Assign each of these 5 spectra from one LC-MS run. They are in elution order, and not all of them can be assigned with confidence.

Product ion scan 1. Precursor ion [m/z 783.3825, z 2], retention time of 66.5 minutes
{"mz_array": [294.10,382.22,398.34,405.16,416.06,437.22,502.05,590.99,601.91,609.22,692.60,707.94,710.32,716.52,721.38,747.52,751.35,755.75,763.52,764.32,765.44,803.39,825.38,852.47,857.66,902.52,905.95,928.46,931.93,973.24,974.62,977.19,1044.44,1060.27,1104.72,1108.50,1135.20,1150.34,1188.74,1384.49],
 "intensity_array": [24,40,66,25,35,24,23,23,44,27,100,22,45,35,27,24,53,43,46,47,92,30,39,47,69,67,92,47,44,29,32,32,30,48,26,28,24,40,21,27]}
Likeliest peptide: ISGATFSVGSGSVYAY
Probability correct: 0.55
Could also be: something else (0.45)
Ions assigned: y3 at 416.06, y8 at 803.39, y9 at 902.52, b8 at 763.52, b13 at 1150.34, b15 at 1384.49

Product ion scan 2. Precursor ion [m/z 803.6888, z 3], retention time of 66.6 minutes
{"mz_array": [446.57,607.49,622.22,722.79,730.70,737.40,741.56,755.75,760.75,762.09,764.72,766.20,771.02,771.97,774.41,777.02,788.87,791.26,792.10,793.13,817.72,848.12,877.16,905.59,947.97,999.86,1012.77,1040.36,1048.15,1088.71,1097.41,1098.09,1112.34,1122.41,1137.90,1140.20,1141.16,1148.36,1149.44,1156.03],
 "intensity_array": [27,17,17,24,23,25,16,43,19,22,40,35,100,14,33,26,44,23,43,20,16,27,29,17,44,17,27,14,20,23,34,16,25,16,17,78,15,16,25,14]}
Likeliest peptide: no peptide assigned

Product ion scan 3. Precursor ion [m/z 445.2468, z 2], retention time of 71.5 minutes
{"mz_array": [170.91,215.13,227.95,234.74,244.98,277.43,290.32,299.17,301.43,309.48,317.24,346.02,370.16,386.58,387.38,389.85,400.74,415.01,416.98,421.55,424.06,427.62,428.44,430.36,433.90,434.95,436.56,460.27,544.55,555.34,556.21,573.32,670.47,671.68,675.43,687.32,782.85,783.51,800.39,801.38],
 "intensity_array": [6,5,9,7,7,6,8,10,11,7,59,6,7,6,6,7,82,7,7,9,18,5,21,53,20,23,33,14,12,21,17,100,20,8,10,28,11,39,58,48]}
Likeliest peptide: TLMNLGGLA
Probability correct: 0.99
PTMs: none
Calculated monoisotopic mass: 888.4739 Da
Share of listed intensity explained: 49%
Bonds covered: 6 of 8
Termini: one end was not made by the enzyme
Ions assigned: y4 at 317.24, y5 at 430.36, y6 at 544.55, y7 at 675.43, b2 at 215.13, b4 at 460.27, b5 at 573.32, b7 at 687.32, b8 at 800.39, y4-H2O at 299.17, b5-H2O at 555.34, prec-H2O++ at 436.56

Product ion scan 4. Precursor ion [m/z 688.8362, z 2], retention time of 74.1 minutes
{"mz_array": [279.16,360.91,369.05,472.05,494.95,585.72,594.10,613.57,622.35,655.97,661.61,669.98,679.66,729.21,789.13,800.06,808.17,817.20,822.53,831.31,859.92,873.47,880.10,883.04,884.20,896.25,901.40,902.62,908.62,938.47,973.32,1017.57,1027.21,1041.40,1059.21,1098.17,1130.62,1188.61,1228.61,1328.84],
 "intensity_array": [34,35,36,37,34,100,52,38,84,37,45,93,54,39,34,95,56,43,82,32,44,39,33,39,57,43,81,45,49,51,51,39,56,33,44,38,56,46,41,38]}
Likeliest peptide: FSLDEEAILPDQ
Probability correct: 0.45
Could also be: something else (0.55)
Ions assigned: y4 at 472.05, prec-H2O++ at 679.66

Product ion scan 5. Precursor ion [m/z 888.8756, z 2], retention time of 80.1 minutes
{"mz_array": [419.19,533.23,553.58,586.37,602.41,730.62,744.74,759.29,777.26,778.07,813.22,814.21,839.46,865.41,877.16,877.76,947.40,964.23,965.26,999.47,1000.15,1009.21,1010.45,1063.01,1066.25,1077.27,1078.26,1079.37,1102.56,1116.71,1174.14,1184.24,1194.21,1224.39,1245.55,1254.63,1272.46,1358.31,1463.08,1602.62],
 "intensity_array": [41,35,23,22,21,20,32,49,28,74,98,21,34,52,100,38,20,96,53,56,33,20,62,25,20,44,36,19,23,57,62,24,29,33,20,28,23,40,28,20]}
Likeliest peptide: NYQFFIGENMNPDGM
Probability correct: 0.90
PTMs: none
Calculated monoisotopic mass: 1775.7283 Da
Share of listed intensity explained: 40%
Bonds covered: 6 of 14
Termini: one end was not made by the enzyme
Ions assigned: y4 at 419.19, y5 at 533.23, y7 at 778.07, y9 at 964.23, y10 at 1077.27, y11 at 1224.39, b6 at 813.22, b8 at 999.47, b11 at 1358.31, b6 13C at 814.21, y9 13C at 965.26, y10 13C at 1078.26

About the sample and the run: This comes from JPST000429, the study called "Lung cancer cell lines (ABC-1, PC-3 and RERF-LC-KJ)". Sample from Homo sapiens. Recorded for this sample: strain: RERF-LC-KJ; material: cells; health: lung adenocarcinoma. The enzyme used for digestion was trypsin. Note that the data were acquired on LTQ Orbitrap with CID fragmentation. Fragments were measured at unit resolution, so match them within 0.5 m/z.